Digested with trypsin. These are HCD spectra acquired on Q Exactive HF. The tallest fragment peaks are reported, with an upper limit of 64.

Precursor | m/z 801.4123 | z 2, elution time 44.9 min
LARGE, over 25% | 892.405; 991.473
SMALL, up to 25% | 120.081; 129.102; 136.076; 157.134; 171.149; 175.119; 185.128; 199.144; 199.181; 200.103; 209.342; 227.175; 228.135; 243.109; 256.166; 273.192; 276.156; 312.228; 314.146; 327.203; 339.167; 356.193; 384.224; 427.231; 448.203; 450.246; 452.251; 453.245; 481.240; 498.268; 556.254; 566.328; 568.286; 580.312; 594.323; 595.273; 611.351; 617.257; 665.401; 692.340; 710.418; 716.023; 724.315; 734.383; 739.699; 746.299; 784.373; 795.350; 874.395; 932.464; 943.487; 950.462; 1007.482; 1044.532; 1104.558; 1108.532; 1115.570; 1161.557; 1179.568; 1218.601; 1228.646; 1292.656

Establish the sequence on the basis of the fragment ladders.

The precursor, m/z 801.4123 with charge state 2+, has neutral mass 1600.810 Da.

y series read C-terminus first; origin at water plus a proton (19.018):
y2 276.156: +257.138 = tentatively E + K, or R + T, order unknown
y4 448.203: +172.047 = tentatively D + G, order unknown
y5 595.273: +147.070 = F
y6 724.315: +129.042 = E
y7 795.350: +71.035 = A
y8 892.405: +97.055 = P
y9 991.473: +99.068 = V
y10 1104.558: +113.085 = L/I
y11 1218.601: +114.043 = N
MH+ minus the last y ion: 383.22 = a gap, left open

b ions read from the N-terminal end; the starting point is a proton (1.007):
b2 185.128: +184.121 = tentatively A + L/I, order unknown
b3 256.166: +71.038 = A
b4 384.224: +128.058 = Q
b5 498.268: +114.044 = N
b6 611.351: +113.083 = L/I
b7 710.418: +99.067 = V

Together the steps give <184.121>AQNLVPAEF<172.047><257.138>, with each open stretch written as its mass. Leu and Ile weigh the same, so both are written L.

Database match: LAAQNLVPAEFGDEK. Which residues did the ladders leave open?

184.121 = LA (calculated 184.121)
172.047 = GD (calculated 172.048)
257.138 = EK (calculated 257.138)
Whole peptide: calculated 1600.810 Da, measured 1600.810.

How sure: secure, 99%
Marked peaks:
276.16: y2
448.20: y4
595.27: y5
724.32: y6
795.35: y7
892.41: y8
991.47: y9
1104.56: y10
1218.60: y11
185.13: b2
256.17: b3
384.22: b4
498.27: b5
611.35: b6
710.42: b7
129.10: y1-H2O
874.40: y8-H2O
481.24: b5-NH3
594.32: b6-NH3
157.13: a2
200.10: AQ internal
228.14: NL internal
243.11: QN internal
314.15: AQN internal
327.20: NLV internal
356.19: QNL internal
427.23: AQNL internal
617.26: PAEFGD internal
120.08: imm. F